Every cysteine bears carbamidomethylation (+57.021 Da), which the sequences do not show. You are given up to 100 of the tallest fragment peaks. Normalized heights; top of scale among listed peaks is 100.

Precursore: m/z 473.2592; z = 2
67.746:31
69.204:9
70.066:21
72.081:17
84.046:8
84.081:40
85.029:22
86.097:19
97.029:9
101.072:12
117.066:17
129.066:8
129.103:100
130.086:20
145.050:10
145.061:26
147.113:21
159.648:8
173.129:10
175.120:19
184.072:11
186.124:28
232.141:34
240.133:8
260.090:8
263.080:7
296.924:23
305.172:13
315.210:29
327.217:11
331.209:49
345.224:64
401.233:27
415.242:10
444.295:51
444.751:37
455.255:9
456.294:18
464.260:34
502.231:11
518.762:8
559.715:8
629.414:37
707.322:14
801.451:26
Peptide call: GSGDGKIVGR
Estimated confidence: secure, 99%
Mods: none; Chemical formula: C38H68N14O14; Calculated mass: 944.5039 Da; Precursor mass error: -0.1 ppm; Bonds covered: 7 of 9; Source protein: Xyloglucan endotransglucosylase/hydrolase (LOC104223096, A0A1U7WEU7); Stretches of unproven order: G3-D4, G5-K6
Annotation: 72.081 -> imm V, 84.081 -> imm K-NH3, 86.097 -> imm L/I, 117.066 -> a2, 145.061 -> b2, 175.120 -> y1, 184.072 -> b3-H2O, 186.124 -> GK internal, 232.141 -> y2, 260.090 -> SGD internal, 315.210 -> y6^2+, 331.209 -> y3, 401.233 -> y8^2+, 444.295 -> y4, 444.751 -> y9^2+, 464.260 -> precursor-H2O^2+, 502.231 -> b6, 629.414 -> y6

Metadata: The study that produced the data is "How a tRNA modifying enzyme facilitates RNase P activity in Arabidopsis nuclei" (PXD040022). The analysed material came from Nicotiana benthamiana. Digestion of the proteins employed trypsin. Note that the instrument was Q Exactive.